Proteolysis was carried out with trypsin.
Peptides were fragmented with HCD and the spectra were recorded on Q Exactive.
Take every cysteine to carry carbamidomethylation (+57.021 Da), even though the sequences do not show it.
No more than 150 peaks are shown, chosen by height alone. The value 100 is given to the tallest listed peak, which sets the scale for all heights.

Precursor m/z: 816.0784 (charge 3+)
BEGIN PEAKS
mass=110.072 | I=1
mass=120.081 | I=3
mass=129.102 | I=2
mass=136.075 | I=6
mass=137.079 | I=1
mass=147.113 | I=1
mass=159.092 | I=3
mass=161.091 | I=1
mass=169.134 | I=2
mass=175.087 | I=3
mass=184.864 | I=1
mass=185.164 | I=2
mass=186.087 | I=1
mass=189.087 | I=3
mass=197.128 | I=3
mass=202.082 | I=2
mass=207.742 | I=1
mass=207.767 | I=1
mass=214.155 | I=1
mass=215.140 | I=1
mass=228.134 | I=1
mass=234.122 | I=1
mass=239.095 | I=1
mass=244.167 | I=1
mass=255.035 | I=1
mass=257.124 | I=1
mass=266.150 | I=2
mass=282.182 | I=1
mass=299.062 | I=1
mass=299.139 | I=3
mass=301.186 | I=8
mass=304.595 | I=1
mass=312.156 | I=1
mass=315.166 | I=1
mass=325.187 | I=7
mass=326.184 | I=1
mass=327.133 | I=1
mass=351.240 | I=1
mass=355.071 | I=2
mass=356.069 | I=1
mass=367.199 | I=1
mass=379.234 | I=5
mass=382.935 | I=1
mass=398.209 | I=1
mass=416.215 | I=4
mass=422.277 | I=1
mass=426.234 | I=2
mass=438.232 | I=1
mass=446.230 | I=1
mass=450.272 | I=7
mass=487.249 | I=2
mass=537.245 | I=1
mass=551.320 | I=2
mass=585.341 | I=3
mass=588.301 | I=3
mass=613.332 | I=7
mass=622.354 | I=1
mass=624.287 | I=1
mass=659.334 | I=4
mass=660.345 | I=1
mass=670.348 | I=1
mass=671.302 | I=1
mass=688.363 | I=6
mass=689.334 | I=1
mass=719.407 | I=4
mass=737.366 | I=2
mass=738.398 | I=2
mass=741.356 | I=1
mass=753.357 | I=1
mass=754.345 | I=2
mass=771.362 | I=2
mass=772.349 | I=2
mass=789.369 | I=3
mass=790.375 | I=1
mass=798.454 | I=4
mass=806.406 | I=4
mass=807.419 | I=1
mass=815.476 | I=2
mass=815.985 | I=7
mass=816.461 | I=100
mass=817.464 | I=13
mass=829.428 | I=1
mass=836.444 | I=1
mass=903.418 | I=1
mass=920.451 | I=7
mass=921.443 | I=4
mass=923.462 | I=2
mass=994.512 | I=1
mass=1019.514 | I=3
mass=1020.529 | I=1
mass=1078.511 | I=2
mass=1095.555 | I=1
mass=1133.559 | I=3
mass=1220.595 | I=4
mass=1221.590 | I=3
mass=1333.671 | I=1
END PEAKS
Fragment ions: 147.113: y_1; 244.167: y_2; 301.186: y_3; 416.215: y_4; 487.249: y_5; 588.301: y_6; 659.334: y_7; 806.406: y_8; 920.451: y_9; 1019.514: y_10; 1133.559: y_11; 1220.595: y_12; 1333.671: y_13; 829.428: y_16^2+; 189.087: b_2; 789.369: b_8; 129.102: y_1-18; 903.418: y_9-17; 671.302: b_7-17; 771.362: b_8-18; 772.349: b_8-17; 1095.555: b_11-18; 161.091: a_2; 315.166: int. SNI; 325.187: int. PVQ; 426.234: int. NITP; 120.081: imm. F; 790.375: b_8 M+1; 1221.590: y_12 M+1
Candidates, best first: {"STGQSNITPVQISNVNFATAN(+0.98)GPK": "99%"}
Chemical formula: C104H168N30O38
Error: -0.1 ppm
Matched intensity: 25%
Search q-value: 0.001
Residues the ladder does not order: S1-T2, G3-T8, P9-Q11